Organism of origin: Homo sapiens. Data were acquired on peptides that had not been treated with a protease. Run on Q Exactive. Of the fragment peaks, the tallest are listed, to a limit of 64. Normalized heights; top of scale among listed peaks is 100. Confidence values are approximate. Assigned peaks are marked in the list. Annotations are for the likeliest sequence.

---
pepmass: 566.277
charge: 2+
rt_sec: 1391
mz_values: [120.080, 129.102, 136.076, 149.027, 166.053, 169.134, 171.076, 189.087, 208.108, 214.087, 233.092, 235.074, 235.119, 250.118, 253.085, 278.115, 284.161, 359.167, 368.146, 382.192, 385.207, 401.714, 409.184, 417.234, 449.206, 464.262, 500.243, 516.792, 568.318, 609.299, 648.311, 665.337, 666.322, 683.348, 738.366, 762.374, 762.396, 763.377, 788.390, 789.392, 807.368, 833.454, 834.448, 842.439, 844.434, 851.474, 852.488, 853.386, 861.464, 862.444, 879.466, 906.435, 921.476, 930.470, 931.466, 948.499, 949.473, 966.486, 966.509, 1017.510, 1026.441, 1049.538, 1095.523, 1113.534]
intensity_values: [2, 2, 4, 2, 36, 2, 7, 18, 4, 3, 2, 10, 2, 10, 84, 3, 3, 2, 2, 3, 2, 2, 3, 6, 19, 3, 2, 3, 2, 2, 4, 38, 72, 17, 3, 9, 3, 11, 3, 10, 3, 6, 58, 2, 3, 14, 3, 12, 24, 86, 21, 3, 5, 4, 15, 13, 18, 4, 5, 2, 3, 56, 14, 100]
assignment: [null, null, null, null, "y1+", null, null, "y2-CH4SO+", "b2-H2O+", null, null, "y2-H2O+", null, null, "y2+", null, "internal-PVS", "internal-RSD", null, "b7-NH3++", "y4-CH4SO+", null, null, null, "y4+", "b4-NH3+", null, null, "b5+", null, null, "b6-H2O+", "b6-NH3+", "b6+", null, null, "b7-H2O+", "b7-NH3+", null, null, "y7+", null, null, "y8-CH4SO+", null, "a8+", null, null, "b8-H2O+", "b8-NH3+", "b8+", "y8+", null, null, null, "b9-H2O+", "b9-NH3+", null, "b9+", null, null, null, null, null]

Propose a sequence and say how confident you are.
QPVRSDPVSM[Oxidation]
Posterior probability: 99%